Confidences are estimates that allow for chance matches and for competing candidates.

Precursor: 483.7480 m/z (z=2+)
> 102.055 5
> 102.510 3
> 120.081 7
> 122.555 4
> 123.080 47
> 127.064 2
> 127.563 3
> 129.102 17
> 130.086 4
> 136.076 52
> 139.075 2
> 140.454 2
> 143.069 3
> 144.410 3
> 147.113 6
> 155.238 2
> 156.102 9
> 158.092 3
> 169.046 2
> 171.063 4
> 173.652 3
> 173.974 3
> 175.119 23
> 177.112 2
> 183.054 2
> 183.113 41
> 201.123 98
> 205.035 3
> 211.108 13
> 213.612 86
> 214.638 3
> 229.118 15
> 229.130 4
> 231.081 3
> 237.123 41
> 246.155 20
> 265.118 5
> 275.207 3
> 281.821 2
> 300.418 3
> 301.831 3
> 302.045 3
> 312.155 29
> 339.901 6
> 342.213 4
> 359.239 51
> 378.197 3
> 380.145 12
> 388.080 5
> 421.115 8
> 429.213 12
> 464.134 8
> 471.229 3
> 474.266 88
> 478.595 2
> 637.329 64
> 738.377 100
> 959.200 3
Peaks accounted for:
  175.119 y1 +R
  246.155 y2 +A
  359.239 y3 +L
  474.266 y4 +D
  637.329 y5 +Y
  738.377 y6 +T
  229.118 b2 +EV
  158.092 y1-NH3
  229.130 y2-NH3
  342.213 y3-NH3
  211.108 b2-H2O
  312.155 b3-H2O
  102.055 a1
  201.123 a2
  237.123 int. TY-CO
  265.118 int. TY
  380.145 int. TYD
  136.076 Imm-Y
Putative peptide: EVTYDLAR
Probability correct: 0.99
Competing matches: nothing close
Molecular formula: C42H67N11O15; Theoretical neutral mass: 965.4818 Da; Precursor mass error: -0.4 ppm; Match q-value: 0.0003; Neutral mass: 965.481 Da; Residues whose order the peaks leave open: E1-V2

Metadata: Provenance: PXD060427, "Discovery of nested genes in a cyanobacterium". Species of origin: Synechocystis sp. PCC 6803. Conditions of this sample: strain: PCC 6803 wild type; material: cells; genotype: wild type carrying rhamnose-inducible FLAG-tagged protein plasmid; medium: CD medium, high-density cultivation; time: 24 h after rhamnose induction; extract: anti-FLAG co-immunoprecipitation eluate. The peptides result from digestion with trypsin. Data acquired on Q Exactive HF. Fragment m/z values are singly charged equivalents where a charge could be assigned, and as recorded otherwise.